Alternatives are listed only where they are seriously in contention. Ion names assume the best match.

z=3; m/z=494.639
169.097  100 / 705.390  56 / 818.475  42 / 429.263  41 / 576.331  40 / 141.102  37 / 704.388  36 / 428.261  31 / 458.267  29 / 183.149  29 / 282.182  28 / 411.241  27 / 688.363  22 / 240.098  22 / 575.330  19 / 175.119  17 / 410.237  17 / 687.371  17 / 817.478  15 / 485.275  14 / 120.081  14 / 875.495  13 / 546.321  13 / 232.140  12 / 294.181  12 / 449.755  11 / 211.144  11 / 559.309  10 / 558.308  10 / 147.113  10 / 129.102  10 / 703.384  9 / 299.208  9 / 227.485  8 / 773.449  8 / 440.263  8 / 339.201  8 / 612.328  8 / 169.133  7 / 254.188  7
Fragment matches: y1+ = 147.113 | y6+ = 546.321 | y9+ = 773.449 | y1-H2O+ = 129.102 | b2-H2O+ = 169.097
Candidates:
- VSKPALLGAVSAVAAK (uncertain, 60%)
Observed mass: 1480.895 Da

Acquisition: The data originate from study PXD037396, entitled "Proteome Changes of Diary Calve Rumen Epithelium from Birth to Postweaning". The analysed material came from Bos taurus. Conditions of this sample: strain: Holstein; material: rumen epithelium. Digestion enzyme: trypsin. Data were collected with HCD fragmentation on Q Exactive HF.